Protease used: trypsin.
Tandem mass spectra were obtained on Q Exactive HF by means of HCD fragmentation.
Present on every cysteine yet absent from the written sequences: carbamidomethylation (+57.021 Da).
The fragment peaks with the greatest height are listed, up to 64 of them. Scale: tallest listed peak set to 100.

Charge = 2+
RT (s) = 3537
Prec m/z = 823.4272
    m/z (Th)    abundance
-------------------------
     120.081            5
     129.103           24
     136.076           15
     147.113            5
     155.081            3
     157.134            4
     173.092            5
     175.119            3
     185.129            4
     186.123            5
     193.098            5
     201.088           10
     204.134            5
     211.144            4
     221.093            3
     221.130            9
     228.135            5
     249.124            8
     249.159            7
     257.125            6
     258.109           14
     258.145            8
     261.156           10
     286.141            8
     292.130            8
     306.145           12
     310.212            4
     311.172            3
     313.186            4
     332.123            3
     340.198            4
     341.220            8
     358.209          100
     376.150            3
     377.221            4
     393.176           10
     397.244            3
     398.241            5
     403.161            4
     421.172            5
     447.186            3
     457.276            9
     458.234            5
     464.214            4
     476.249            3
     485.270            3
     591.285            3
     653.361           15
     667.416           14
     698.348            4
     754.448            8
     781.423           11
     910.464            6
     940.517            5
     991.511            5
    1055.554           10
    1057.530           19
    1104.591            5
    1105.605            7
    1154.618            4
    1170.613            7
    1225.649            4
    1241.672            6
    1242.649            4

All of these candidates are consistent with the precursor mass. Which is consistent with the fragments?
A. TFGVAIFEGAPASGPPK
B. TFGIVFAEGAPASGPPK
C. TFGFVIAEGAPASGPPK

Option A: TFGVAIFEGAPASGPPK. The number of matched b and y ions is 13 for A, 9 for B and 9 for C.

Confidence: 99%
What each peak is: 120.081: imm. F, 129.103: y1-H2O, 147.113: y1, 221.130: a2, 228.135: int. GVA, 249.124: b2, 258.109: int. EGA, 306.145: b3, 341.220: y3, 398.241: y4, 458.234: b5-H2O, 476.249: b5, 485.270: y5, 653.361: y7, 781.423: y9, 910.464: y10, 1057.530: y11, 1170.613: y12, 1241.672: y13